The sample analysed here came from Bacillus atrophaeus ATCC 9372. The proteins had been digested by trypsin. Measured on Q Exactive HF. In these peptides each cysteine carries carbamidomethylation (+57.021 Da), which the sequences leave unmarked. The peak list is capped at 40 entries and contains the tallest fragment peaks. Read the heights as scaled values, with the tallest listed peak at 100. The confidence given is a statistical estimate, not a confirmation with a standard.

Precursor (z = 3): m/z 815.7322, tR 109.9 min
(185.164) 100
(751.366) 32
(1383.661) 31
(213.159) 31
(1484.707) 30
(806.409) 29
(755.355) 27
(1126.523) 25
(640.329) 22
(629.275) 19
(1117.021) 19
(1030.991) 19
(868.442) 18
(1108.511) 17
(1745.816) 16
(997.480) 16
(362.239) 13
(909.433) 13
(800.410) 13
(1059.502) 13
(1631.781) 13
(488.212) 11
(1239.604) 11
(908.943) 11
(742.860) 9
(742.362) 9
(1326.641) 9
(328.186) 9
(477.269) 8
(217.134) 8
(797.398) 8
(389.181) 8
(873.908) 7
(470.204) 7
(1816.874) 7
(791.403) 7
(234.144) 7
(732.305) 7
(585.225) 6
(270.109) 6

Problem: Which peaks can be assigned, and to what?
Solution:
185.164 a2
1383.661 y12
213.159 b2
1484.707 y13
755.355 y6
1126.523 y9
640.329 y5
1117.021 y20^2+
1030.991 y18^2+
868.442 y7
1108.511 y9-H2O
1745.816 y15
997.480 y8
362.239 y3
1059.502 y19^2+
1631.781 y14
1239.604 y10
742.860 y13^2+
1326.641 y11
328.186 b3
477.269 y4
1816.874 y16
234.144 y2
270.109 int. DGP

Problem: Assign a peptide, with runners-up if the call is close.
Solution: VIDGPFANFTGSIEEIDYDKSK (secure, 99%)